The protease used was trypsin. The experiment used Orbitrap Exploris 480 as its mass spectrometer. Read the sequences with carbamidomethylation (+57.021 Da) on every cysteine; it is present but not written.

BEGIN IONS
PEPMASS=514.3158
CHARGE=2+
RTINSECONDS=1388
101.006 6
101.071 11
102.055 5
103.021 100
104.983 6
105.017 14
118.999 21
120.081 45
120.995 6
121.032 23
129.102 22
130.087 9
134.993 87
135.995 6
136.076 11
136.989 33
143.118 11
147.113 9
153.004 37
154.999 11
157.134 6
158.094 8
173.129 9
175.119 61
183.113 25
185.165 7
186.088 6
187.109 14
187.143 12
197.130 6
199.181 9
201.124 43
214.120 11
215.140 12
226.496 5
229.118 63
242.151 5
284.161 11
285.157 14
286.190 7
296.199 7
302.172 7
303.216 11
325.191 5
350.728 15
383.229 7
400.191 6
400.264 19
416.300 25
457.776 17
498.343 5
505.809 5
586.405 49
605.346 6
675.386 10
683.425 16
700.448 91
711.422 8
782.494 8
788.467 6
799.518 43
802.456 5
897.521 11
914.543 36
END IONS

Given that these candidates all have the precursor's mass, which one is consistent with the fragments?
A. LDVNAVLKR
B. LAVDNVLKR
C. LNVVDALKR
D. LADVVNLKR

A (LDVNAVLKR). Looking at matched b and y ions, we get 11 for A, 5 for B, 5 for C and 5 for D.

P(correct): 0.99
Annotation:
* 700.448 = y6
* 229.118 = b2
* 175.119 = y1
* 586.405 = y5
* 799.518 = y7
* 201.124 = a2
* 914.543 = y8
* 416.300 = y3
* 400.264 = y7²⁺
* 457.776 = y8²⁺
* 683.425 = y6-NH3
* 350.728 = y6²⁺
* 285.157 = int. VNA
* 214.120 = int. VN
* 303.216 = y2
* 897.521 = y8-NH3
* 158.094 = y1-NH3
* 782.494 = y7-NH3
* 286.190 = y2-NH3
* 186.088 = int. NA
* 498.343 = y4-NH3
* 505.809 = p-NH3²⁺